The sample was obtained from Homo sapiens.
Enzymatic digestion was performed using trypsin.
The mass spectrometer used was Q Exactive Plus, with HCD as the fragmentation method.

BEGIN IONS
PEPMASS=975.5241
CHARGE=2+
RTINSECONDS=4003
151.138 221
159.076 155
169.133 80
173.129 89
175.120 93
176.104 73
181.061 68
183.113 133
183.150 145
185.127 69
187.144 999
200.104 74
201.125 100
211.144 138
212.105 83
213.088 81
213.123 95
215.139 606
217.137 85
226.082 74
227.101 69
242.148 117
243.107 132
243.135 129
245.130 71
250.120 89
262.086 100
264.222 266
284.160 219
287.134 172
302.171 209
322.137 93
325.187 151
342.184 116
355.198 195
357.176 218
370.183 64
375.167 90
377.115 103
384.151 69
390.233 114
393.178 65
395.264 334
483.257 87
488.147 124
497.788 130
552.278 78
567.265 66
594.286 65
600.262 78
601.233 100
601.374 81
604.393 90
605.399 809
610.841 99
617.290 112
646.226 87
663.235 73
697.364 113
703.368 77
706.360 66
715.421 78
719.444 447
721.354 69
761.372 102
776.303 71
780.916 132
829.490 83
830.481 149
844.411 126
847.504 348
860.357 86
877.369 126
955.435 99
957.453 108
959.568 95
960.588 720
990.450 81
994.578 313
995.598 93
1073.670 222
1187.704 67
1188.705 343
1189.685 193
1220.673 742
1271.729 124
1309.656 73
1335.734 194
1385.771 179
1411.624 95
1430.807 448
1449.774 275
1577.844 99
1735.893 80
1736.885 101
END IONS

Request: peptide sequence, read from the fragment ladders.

At charge 2+, a precursor m/z of 975.5241 gives a neutral mass of 1949.034 Da.

y series read C-terminus first; origin at water plus a proton (19.018):
y1 151.138: +132.120 = K(+4.03)
y2 264.222: +113.084 = L/I
y3 395.264: +131.042 = M
y5 605.399: +210.135 = a gap that fits L/I + P (order open)
y6 719.444: +114.045 = N
y7 847.504: +128.060 = Q
y8 960.588: +113.084 = L/I
y9 1073.670: +113.082 = L/I
y10 1188.705: +115.035 = D
y11 1335.734: +147.029 = M(+15.99)
y12 1449.774: +114.040 = N
y13 1577.844: +128.070 = Q
The whole peptide (MH+) lies 372.20 above the last y ion, matching an unread stretch

b ladder, read from the N-terminal end, beginning with a proton (1.007):
b2 215.139: +214.132 = a gap that fits L/I + T (order open)
b3 302.171: +87.032 = S
b? 877.369: +575.198 = an unread stretch
b? 990.450: +113.081 = L/I

Between the cleavages of b 302.171 and y 1577.844, by the precursor mass: 71.03 = A

From these steps alone: {214.132}SAQNM[Oxidation]DLLQN{210.135}MLK[Label:2H(4)]. Any L could be I.

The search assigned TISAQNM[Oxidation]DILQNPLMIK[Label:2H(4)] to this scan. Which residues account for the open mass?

TI accounts for the 214.132 gap (calc. 214.132).
PL accounts for the 210.135 gap (calc. 210.137).
The peptide's calculated mass is 1949.026 Da.

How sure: 99%
What each peak is: [(187.144, "a2"), (605.399, "y5"), (960.588, "y8"), (215.139, "b2"), (719.444, "y6"), (847.504, "y7"), (1188.705, "y10"), (395.264, "y3"), (1449.774, "y12"), (264.222, "y2"), (1073.670, "y9"), (151.138, "y1"), (284.160, "b3-H2O"), (302.171, "b3"), (355.198, "b4-H2O"), (1335.734, "y11"), (1385.771, "y12-CH4SO"), (287.134, "internal SAQ"), (159.076, "internal SA"), (325.187, "internal NPL"), (830.481, "y7-NH3"), (183.150, "internal PL-CO"), (211.144, "internal PL"), (183.113, "internal IS-H2O"), (780.916, "y13-NH3^2"), (243.107, "internal QN"), (877.369, "b8"), (1271.729, "y11-CH4SO"), (342.184, "internal PLM"), (377.115, "internal NM[Oxidation]D"), (1736.885, "y15+i"), (262.086, "internal NM[Oxidation]"), (201.125, "internal IS"), (1577.844, "y13"), (173.129, "internal IS-CO"), (483.257, "b5-H2O"), (860.357, "b8-NH3"), (217.137, "internal LM-CO"), (212.105, "internal NP"), (990.450, "b9"), (1735.893, "y15"), (200.104, "internal AQ"), (245.130, "internal LM")]